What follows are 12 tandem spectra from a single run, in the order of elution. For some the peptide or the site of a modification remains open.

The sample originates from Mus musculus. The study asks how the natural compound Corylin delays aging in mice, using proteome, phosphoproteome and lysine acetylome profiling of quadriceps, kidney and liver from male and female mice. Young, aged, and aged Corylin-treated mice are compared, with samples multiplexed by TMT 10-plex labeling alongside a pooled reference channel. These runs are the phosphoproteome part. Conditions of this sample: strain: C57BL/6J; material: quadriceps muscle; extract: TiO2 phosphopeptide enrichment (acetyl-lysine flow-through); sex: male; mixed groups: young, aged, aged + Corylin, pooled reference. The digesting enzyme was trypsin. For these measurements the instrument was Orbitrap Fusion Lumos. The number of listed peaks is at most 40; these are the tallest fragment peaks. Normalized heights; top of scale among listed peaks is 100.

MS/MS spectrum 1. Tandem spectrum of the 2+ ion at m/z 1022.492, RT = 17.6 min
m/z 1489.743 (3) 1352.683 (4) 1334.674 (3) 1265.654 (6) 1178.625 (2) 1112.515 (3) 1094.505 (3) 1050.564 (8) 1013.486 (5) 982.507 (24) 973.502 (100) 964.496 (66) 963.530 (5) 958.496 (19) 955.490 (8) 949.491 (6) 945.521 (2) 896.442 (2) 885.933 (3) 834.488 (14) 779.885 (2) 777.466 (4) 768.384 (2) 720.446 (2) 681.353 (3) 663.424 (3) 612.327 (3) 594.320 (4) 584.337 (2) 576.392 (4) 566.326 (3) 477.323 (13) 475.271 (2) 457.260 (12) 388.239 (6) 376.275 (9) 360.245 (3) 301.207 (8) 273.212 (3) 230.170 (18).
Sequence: (+229.16)-ASSHSS(+79.97)QSQ(+0.98)GGGSVTK(+229.16) 90%
PTMs: a TMT 6/10/11-plex tag on the N-terminus, phosphorylation on S6, deamidation on Q9 and a TMT 6/10/11-plex tag on K16 | Formula: C74[13C]8H137N22[15N]2O34P | Bonds covered: 14 of 15 | Organism: Mus musculus | Order taken from the database: S5-S6
Peak labels:
m/z 1489.743 (3) [?] 1352.683 (4) [?] 1334.674 (3) [y12-H3PO4] 1265.654 (6) [?] 1178.625 (2) [y10] 1112.515 (3) [b9-H3PO4] 1094.505 (3) [?] 1050.564 (8) [y9] 1013.486 (5) [prec-H2O++] 982.507 (24) [?] 973.502 (100) [prec-H3PO4++] 964.496 (66) [?] 963.530 (5) [y8] 958.496 (19) [?] 955.490 (8) [?] 949.491 (6) [?] 945.521 (2) [y8-H2O] 896.442 (2) [b7-H3PO4] 885.933 (3) [?] 834.488 (14) [y7] 779.885 (2) [y14-H3PO4++] 777.466 (4) [y6] 768.384 (2) [b6-H3PO4] 720.446 (2) [y5] 681.353 (3) [b5-H2O] 663.424 (3) [y4] 612.327 (3) [b4] 594.320 (4) [b4-H2O] 584.337 (2) [a4] 576.392 (4) [y3] 566.326 (3) [?] 477.323 (13) [y2] 475.271 (2) [b3] 457.260 (12) [b3-H2O] 388.239 (6) [b2] 376.275 (9) [y1] 360.245 (3) [a2] 301.207 (8) [b1] 273.212 (3) [a1] 230.170 (18) [cleaved tag].

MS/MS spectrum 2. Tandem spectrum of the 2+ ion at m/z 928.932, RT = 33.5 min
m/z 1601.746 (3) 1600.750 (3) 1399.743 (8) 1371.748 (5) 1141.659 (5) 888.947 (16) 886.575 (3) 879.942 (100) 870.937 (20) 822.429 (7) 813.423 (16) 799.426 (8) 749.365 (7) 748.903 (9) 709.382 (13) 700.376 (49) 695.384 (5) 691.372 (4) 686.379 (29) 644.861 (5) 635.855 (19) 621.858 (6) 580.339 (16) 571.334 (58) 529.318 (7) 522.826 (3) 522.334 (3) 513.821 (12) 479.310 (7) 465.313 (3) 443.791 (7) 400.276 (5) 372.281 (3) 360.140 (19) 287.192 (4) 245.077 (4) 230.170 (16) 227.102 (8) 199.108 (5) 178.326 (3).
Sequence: (+229.16)-GLEK(+229.16)AS(+79.97)DEEPED 99%
PTMs: a TMT 6/10/11-plex tag on the N-terminus, a TMT 6/10/11-plex tag on K4 and phosphorylation on S6 | Formula: C69[13C]8H124N15[15N]2O33P | Bonds covered: 5 of 11 | Organism: Mus musculus | Order taken from the database: A5-E9, P10-D12
Peak labels:
m/z 1601.746 (3) [?] 1600.750 (3) [?] 1399.743 (8) [b9-H3PO4] 1371.748 (5) [?] 1141.659 (5) [b7-H3PO4] 888.947 (16) [?] 886.575 (3) [b4] 879.942 (100) [prec-H3PO4++] 870.937 (20) [?] 822.429 (7) [?] 813.423 (16) [b11-H3PO4++] 799.426 (8) [?] 749.365 (7) [b9++] 748.903 (9) [b10-H3PO4++] 709.382 (13) [?] 700.376 (49) [b9-H3PO4++] 695.384 (5) [?] 691.372 (4) [?] 686.379 (29) [?] 644.861 (5) [?] 635.855 (19) [b8-H3PO4++] 621.858 (6) [?] 580.339 (16) [?] 571.334 (58) [b7-H3PO4++] 529.318 (7) [b3] 522.826 (3) [?] 522.334 (3) [?] 513.821 (12) [b6-H3PO4++] 479.310 (7) [?] 465.313 (3) [?] 443.791 (7) [?] 400.276 (5) [b2] 372.281 (3) [a2] 360.140 (19) [y3] 287.192 (4) [b1] 245.077 (4) [y2-H2O] 230.170 (16) [cleaved tag] 227.102 (8) [internal EP] 199.108 (5) [internal EP-CO] 178.326 (3) [?].

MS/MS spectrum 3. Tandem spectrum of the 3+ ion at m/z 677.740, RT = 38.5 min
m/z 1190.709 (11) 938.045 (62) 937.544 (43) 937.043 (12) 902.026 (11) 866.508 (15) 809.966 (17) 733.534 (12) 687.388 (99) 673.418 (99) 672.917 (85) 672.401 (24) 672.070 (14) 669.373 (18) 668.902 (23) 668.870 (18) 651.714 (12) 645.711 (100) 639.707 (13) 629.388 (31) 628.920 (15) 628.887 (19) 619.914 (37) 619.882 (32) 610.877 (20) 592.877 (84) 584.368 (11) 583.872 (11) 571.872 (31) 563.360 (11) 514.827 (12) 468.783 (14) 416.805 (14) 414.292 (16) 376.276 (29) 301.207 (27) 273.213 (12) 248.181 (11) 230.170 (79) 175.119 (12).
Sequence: (+229.16)-ALGTN(+0.98)PTNAEVK(+229.16)K(+229.16) 98%
PTMs: a TMT 6/10/11-plex tag on the N-terminus, deamidation on N5, a TMT 6/10/11-plex tag on K12 and a TMT 6/10/11-plex tag on K13 | Formula: C81[13C]12H158N19[15N]3O27 | Bonds covered: 6 of 12 | Organism: Mus musculus | Order taken from the database: G3-N5, P6-E10
Peak labels:
m/z 1190.709 (11) [?] 938.045 (62) [?] 937.544 (43) [?] 937.043 (12) [?] 902.026 (11) [?] 866.508 (15) [?] 809.966 (17) [?] 733.534 (12) [y2] 687.388 (99) [b5] 673.418 (99) [y8++ isotope] 672.917 (85) [y8++] 672.401 (24) [prec-NH3+++ isotope] 672.070 (14) [prec-NH3+++] 669.373 (18) [b5-H2O] 668.902 (23) [?] 668.870 (18) [?] 651.714 (12) [?] 645.711 (100) [?] 639.707 (13) [?] 629.388 (31) [?] 628.920 (15) [?] 628.887 (19) [?] 619.914 (37) [?] 619.882 (32) [?] 610.877 (20) [?] 592.877 (84) [?] 584.368 (11) [?] 583.872 (11) [?] 571.872 (31) [?] 563.360 (11) [?] 514.827 (12) [?] 468.783 (14) [?] 416.805 (14) [y3++] 414.292 (16) [b2] 376.276 (29) [y1] 301.207 (27) [b1] 273.213 (12) [a1] 248.181 (11) [?] 230.170 (79) [cleaved tag] 175.119 (12) [?].

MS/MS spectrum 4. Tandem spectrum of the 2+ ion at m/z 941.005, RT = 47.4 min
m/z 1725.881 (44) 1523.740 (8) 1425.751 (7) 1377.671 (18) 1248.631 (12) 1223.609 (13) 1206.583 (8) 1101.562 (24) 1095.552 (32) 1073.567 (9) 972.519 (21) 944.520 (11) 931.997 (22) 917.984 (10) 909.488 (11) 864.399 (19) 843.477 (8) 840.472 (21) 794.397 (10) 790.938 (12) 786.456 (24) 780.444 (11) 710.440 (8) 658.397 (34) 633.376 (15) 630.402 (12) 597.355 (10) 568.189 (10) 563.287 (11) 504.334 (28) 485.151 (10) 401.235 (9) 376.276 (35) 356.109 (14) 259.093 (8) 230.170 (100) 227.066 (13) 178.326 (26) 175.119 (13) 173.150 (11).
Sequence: (+229.16)-EVK(+72.02)QGEEFEQK(+229.16) 75%
Peak labels:
m/z 1725.881 (44) [?] 1523.740 (8) [?] 1425.751 (7) [?] 1377.671 (18) [b9] 1248.631 (12) [b8] 1223.609 (13) [y8] 1206.583 (8) [y8-NH3] 1101.562 (24) [b7] 1095.552 (32) [y7] 1073.567 (9) [a7] 972.519 (21) [b6] 944.520 (11) [a6] 931.997 (22) [prec-H2O++] 917.984 (10) [?] 909.488 (11) [y5] 864.399 (19) [?] 843.477 (8) [b5] 840.472 (21) [?] 794.397 (10) [?] 790.938 (12) [?] 786.456 (24) [b4] 780.444 (11) [y4] 710.440 (8) [?] 658.397 (34) [b3] 633.376 (15) [y3] 630.402 (12) [a3] 597.355 (10) [?] 568.189 (10) [?] 563.287 (11) [?] 504.334 (28) [y2] 485.151 (10) [?] 401.235 (9) [?] 376.276 (35) [y1] 356.109 (14) [?] 259.093 (8) [internal EE] 230.170 (100) [cleaved tag] 227.066 (13) [?] 178.326 (26) [?] 175.119 (13) [?] 173.150 (11) [?].

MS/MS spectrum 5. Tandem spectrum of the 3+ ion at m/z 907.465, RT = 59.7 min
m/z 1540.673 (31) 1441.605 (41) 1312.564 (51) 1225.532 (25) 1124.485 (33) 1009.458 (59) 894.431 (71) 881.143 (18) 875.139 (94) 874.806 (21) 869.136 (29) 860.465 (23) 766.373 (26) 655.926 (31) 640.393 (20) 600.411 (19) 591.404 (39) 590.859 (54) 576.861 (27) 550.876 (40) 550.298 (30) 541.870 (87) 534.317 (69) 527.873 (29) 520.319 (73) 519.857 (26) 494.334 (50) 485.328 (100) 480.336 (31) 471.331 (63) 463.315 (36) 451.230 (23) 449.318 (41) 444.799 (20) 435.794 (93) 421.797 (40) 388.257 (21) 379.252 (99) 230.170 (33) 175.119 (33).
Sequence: (+229.16)-K(+229.16)TS(+79.97)LVIVESTDDQSQVFER isolated at M+1 75%; alternatively (+229.16)-K(+229.16)T(+79.97)SLVIVESTDDQSQVFER isolated at M+1 10%
Organism: Mus musculus
Peak labels (top candidate):
m/z 1540.673 (31) [?] 1441.605 (41) [?] 1312.564 (51) [?] 1225.532 (25) [?] 1124.485 (33) [?] 1009.458 (59) [?] 894.431 (71) [?] 881.143 (18) [?] 875.139 (94) [?] 874.806 (21) [?] 869.136 (29) [?] 860.465 (23) [?] 766.373 (26) [?] 655.926 (31) [b8-H3PO4++] 640.393 (20) [b7++] 600.411 (19) [?] 591.404 (39) [b7-H3PO4++] 590.859 (54) [b6++] 576.861 (27) [?] 550.876 (40) [?] 550.298 (30) [y4] 541.870 (87) [b6-H3PO4++] 534.317 (69) [b5++] 527.873 (29) [?] 520.319 (73) [?] 519.857 (26) [?] 494.334 (50) [?] 485.328 (100) [b5-H3PO4++] 480.336 (31) [?] 471.331 (63) [?] 463.315 (36) [?] 451.230 (23) [y3] 449.318 (41) [?] 444.799 (20) [?] 435.794 (93) [b4-H3PO4++] 421.797 (40) [?] 388.257 (21) [?] 379.252 (99) [b3-H3PO4++] 230.170 (33) [cleaved tag] 175.119 (33) [y1].

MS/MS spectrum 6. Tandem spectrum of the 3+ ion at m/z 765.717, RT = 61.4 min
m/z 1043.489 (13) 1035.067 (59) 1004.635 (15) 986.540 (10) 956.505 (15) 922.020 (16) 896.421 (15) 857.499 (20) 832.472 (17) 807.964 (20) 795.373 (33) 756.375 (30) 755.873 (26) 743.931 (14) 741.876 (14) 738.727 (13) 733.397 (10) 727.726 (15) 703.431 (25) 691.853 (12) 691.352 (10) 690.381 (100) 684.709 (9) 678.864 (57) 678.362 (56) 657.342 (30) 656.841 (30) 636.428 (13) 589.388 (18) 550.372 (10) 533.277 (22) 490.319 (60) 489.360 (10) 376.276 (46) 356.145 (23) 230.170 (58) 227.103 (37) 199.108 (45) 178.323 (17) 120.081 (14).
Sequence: (+229.16)-STDFDTFLRC(+45.99)ENVNK(+229.16) isolated at M+2 99%
PTMs: a TMT 6/10/11-plex tag on the N-terminus, methylthio (MMTS) blocking on C10 and a TMT 6/10/11-plex tag on K15 | Formula: C93[13C]8H159N23[15N]2O31S2 | Bonds covered: 10 of 14 | Organism: Mus musculus | Order taken from the database: S1-D3, F4-D5, L8-R9
Peak labels:
m/z 1043.489 (13) [b7] 1035.067 (59) [?] 1004.635 (15) [?] 986.540 (10) [?] 956.505 (15) [?] 922.020 (16) [?] 896.421 (15) [b6] 857.499 (20) [?] 832.472 (17) [y5] 807.964 (20) [?] 795.373 (33) [b5] 756.375 (30) [?] 755.873 (26) [?] 743.931 (14) [?] 741.876 (14) [?] 738.727 (13) [?] 733.397 (10) [?] 727.726 (15) [?] 703.431 (25) [y4] 691.853 (12) [?] 691.352 (10) [?] 690.381 (100) [?] 684.709 (9) [?] 678.864 (57) [?] 678.362 (56) [?] 657.342 (30) [b9++ isotope] 656.841 (30) [b9++] 636.428 (13) [?] 589.388 (18) [y3] 550.372 (10) [?] 533.277 (22) [b3] 490.319 (60) [y2] 489.360 (10) [?] 376.276 (46) [y1] 356.145 (23) [?] 230.170 (58) [cleaved tag] 227.103 (37) [?] 199.108 (45) [?] 178.323 (17) [?] 120.081 (14) [F immonium].

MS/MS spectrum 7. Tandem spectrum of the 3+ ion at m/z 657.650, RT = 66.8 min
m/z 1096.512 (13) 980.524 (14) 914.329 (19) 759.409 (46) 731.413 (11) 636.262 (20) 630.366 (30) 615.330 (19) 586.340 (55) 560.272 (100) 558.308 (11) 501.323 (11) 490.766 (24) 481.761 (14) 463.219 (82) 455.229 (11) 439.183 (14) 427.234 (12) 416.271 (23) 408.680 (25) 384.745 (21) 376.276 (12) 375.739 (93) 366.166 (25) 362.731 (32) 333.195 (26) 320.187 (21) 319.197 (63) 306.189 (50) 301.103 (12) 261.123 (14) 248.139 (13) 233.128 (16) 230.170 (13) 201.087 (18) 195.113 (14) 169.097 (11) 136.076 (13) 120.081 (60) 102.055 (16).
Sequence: (+229.16)-SVTS(+79.97)PISDFPAPPPYS 70%; alternatively (+229.16)-SVTSPIS(+79.97)DFPAPPPYS 10%; alternatively (+229.16)-SVT(+79.97)SPISDFPAPPPYS 5%
Organism: Mus musculus
Peak labels (top candidate):
m/z 1096.512 (13) [b8] 980.524 (14) [?] 914.329 (19) [?] 759.409 (46) [?] 731.413 (11) [?] 636.262 (20) [?] 630.366 (30) [?] 615.330 (19) [?] 586.340 (55) [b4-H3PO4] 560.272 (100) [y5] 558.308 (11) [?] 501.323 (11) [?] 490.766 (24) [?] 481.761 (14) [?] 463.219 (82) [y4] 455.229 (11) [internal PPPY] 439.183 (14) [?] 427.234 (12) [?] 416.271 (23) [b2] 408.680 (25) [?] 384.745 (21) [?] 376.276 (12) [?] 375.739 (93) [?] 366.166 (25) [y3] 362.731 (32) [?] 333.195 (26) [?] 320.187 (21) [?] 319.197 (63) [?] 306.189 (50) [?] 301.103 (12) [?] 261.123 (14) [?] 248.139 (13) [?] 233.128 (16) [?] 230.170 (13) [cleaved tag] 201.087 (18) [?] 195.113 (14) [?] 169.097 (11) [?] 136.076 (13) [Y immonium] 120.081 (60) [F immonium] 102.055 (16) [?].

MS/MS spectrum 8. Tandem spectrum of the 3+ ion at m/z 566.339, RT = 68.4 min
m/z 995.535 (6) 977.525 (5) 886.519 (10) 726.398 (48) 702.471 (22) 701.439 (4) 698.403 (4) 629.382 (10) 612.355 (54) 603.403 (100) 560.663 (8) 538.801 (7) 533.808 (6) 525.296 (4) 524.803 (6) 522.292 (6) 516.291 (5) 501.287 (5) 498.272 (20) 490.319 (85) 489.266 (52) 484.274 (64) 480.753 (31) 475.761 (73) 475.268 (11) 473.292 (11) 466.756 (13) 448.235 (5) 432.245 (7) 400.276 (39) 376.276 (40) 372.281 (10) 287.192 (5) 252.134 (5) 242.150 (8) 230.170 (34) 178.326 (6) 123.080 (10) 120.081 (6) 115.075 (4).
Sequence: (+229.16)-GLPDNIS(-18.01)SVLNK(+229.16) 45%; alternatively (+229.16)-GLPDNISS(-18.01)VLNK(+229.16) 45%
Organism: Mus musculus
Peak labels (top candidate):
m/z 995.535 (6) [b8] 977.525 (5) [b8-H2O] 886.519 (10) [?] 726.398 (48) [b5] 702.471 (22) [y4] 701.439 (4) [?] 698.403 (4) [a5] 629.382 (10) [?] 612.355 (54) [b4] 603.403 (100) [y3] 560.663 (8) [prec-NH3+++] 538.801 (7) [?] 533.808 (6) [?] 525.296 (4) [?] 524.803 (6) [?] 522.292 (6) [?] 516.291 (5) [?] 501.287 (5) [?] 498.272 (20) [?] 490.319 (85) [y2] 489.266 (52) [?] 484.274 (64) [?] 480.753 (31) [?] 475.761 (73) [?] 475.268 (11) [?] 473.292 (11) [y2-NH3] 466.756 (13) [?] 448.235 (5) [?] 432.245 (7) [?] 400.276 (39) [b2] 376.276 (40) [y1] 372.281 (10) [a2] 287.192 (5) [b1] 252.134 (5) [?] 242.150 (8) [?] 230.170 (34) [cleaved tag] 178.326 (6) [?] 123.080 (10) [?] 120.081 (6) [?] 115.075 (4) [?].

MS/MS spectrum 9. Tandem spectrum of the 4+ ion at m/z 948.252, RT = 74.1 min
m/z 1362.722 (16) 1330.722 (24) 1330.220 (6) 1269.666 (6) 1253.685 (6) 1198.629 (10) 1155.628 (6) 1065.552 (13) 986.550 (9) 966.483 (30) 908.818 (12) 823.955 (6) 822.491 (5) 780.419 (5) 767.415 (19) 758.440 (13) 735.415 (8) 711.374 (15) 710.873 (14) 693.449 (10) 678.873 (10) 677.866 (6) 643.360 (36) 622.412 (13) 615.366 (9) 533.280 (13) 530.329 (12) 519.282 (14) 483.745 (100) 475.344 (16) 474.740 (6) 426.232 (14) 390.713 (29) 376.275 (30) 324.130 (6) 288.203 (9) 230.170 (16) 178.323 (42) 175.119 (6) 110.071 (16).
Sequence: (+229.16)-AGVGEHADVPGPVM(+15.99)VEEK(+229.16)LEAPDIDLDLELR isolated at M+2 70%; alternatively (+229.16)-AGVGEHADVP(+15.99)GPVMVEEK(+229.16)LEAPDIDLDLELR isolated at M+2 20%
Peak labels (top candidate):
m/z 1362.722 (16) [?] 1330.722 (24) [?] 1330.220 (6) [?] 1269.666 (6) [y11] 1253.685 (6) [?] 1198.629 (10) [y10] 1155.628 (6) [?] 1065.552 (13) [b9] 986.550 (9) [y8] 966.483 (30) [b8] 908.818 (12) [?] 823.955 (6) [?] 822.491 (5) [?] 780.419 (5) [b6] 767.415 (19) [?] 758.440 (13) [y6] 735.415 (8) [?] 711.374 (15) [?] 710.873 (14) [?] 693.449 (10) [?] 678.873 (10) [?] 677.866 (6) [?] 643.360 (36) [b5] 622.412 (13) [?] 615.366 (9) [a5] 533.280 (13) [b9++] 530.329 (12) [y4] 519.282 (14) [?] 483.745 (100) [b8++] 475.344 (16) [?] 474.740 (6) [b8-H2O++] 426.232 (14) [b7++] 390.713 (29) [b6++] 376.275 (30) [?] 324.130 (6) [internal GEH] 288.203 (9) [y2] 230.170 (16) [cleaved tag] 178.323 (42) [?] 175.119 (6) [y1] 110.071 (16) [H immonium].

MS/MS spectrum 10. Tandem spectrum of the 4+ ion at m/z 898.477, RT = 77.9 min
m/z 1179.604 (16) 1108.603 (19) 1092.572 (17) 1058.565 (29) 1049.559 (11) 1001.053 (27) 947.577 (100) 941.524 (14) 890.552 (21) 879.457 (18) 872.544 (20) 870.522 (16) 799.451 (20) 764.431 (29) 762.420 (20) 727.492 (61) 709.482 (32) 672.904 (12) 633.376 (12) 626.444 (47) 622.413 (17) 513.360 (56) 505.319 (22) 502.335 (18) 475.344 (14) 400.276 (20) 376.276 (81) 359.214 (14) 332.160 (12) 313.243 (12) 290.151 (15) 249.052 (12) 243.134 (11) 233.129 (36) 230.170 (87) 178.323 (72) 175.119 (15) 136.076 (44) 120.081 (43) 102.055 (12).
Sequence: (+229.16)-AVLITYGPYAVNGK(+229.16)IS(+79.97)PQSNVDFDLTLR isolated at M+1 50%; alternatively (+229.16)-AVLITYGPY(+79.97)AVN(+0.98)GK(+229.16)ISPQSNVDFDLTLR 30%
Organism: Mus musculus
Peak labels (top candidate):
m/z 1179.604 (16) [y10] 1108.603 (19) [?] 1092.572 (17) [y9] 1058.565 (29) [?] 1049.559 (11) [?] 1001.053 (27) [y16-H3PO4++] 947.577 (100) [b7] 941.524 (14) [?] 890.552 (21) [b6] 879.457 (18) [y7] 872.544 (20) [b6-H2O] 870.522 (16) [?] 799.451 (20) [?] 764.431 (29) [y6] 762.420 (20) [?] 727.492 (61) [b5] 709.482 (32) [b5-H2O] 672.904 (12) [?] 633.376 (12) [?] 626.444 (47) [b4] 622.413 (17) [?] 513.360 (56) [b3] 505.319 (22) [?] 502.335 (18) [y4] 475.344 (14) [?] 400.276 (20) [b2] 376.276 (81) [?] 359.214 (14) [?] 332.160 (12) [internal PYA] 313.243 (12) [?] 290.151 (15) [?] 249.052 (12) [?] 243.134 (11) [?] 233.129 (36) [?] 230.170 (87) [cleaved tag] 178.323 (72) [?] 175.119 (15) [y1] 136.076 (44) [Y immonium] 120.081 (43) [F immonium] 102.055 (12) [?].

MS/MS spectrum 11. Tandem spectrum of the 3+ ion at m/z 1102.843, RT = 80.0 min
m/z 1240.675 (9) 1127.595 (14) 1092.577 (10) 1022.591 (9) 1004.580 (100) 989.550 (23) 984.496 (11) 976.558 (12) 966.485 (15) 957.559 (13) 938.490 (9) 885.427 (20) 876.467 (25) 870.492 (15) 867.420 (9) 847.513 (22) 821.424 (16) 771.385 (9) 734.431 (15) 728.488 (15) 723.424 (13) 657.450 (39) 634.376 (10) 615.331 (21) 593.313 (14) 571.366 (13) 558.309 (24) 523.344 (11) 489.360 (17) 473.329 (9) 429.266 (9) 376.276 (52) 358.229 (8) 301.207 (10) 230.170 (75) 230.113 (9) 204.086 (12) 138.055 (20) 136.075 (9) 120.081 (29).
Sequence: (+229.16)-AGAEGS(+79.97)SNVFSMFDQTQIQEFK(+229.16)EAF 55%; alternatively (+229.16)-AGAEGSS(+79.97)NVFSMFDQTQIQEFK(+229.16)EAF 45%
Organism: Mus musculus
Peak labels (top candidate):
m/z 1240.675 (9) [y8] 1127.595 (14) [y7] 1092.577 (10) [?] 1022.591 (9) [?] 1004.580 (100) [?] 989.550 (23) [?] 984.496 (11) [b9-H3PO4] 976.558 (12) [?] 966.485 (15) [?] 957.559 (13) [?] 938.490 (9) [?] 885.427 (20) [b8-H3PO4] 876.467 (25) [?] 870.492 (15) [y5] 867.420 (9) [?] 847.513 (22) [?] 821.424 (16) [?] 771.385 (9) [b7-H3PO4] 734.431 (15) [?] 728.488 (15) [?] 723.424 (13) [y4] 657.450 (39) [?] 634.376 (10) [internal EFK(+229.16)] 615.331 (21) [b5] 593.313 (14) [?] 571.366 (13) [?] 558.309 (24) [b4] 523.344 (11) [?] 489.360 (17) [?] 473.329 (9) [?] 429.266 (9) [b3] 376.276 (52) [?] 358.229 (8) [b2] 301.207 (10) [b1] 230.170 (75) [cleaved tag] 230.113 (9) [?] 204.086 (12) [?] 138.055 (20) [?] 136.075 (9) [?] 120.081 (29) [F immonium].

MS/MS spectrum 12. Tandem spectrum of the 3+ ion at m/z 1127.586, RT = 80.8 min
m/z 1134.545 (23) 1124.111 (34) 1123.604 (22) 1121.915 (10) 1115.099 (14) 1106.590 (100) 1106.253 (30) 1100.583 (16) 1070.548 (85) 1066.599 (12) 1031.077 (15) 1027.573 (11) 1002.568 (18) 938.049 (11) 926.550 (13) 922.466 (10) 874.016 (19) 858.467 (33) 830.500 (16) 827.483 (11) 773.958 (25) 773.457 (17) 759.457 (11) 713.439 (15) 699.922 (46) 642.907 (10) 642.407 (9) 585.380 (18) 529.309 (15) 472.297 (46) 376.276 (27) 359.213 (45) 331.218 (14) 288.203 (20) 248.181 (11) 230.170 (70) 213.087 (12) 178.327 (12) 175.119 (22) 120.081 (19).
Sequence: (+229.16)-ELIQNVK(+229.16)DFLSQEGADPDSIEM(+15.99)VATR isolated at M+1 55%; alternatively (+229.16)-ELIQNVK(+229.16)DFLSQ(+0.98)EGADPDSIEM(+15.99)VATR 30%
Organism: Mus musculus
Peak labels (top candidate):
m/z 1134.545 (23) [y10] 1124.111 (34) [b16++ isotope] 1123.604 (22) [b16++] 1121.915 (10) [?] 1115.099 (14) [b16-NH3++] 1106.590 (100) [?] 1106.253 (30) [?] 1100.583 (16) [?] 1070.548 (85) [y10-CH4SO] 1066.599 (12) [?] 1031.077 (15) [?] 1027.573 (11) [?] 1002.568 (18) [?] 938.049 (11) [?] 926.550 (13) [b6] 922.466 (10) [y8] 874.016 (19) [?] 858.467 (33) [y8-CH4SO] 830.500 (16) [?] 827.483 (11) [b5] 773.958 (25) [b9++ isotope] 773.457 (17) [b9++] 759.457 (11) [?] 713.439 (15) [b4] 699.922 (46) [b8++] 642.907 (10) [b7++ isotope] 642.407 (9) [b7++] 585.380 (18) [b3] 529.309 (15) [y5-CH4SO] 472.297 (46) [b2] 376.276 (27) [?] 359.213 (45) [b1] 331.218 (14) [a1] 288.203 (20) [?] 248.181 (11) [?] 230.170 (70) [cleaved tag] 213.087 (12) [?] 178.327 (12) [?] 175.119 (22) [y1] 120.081 (19) [F immonium].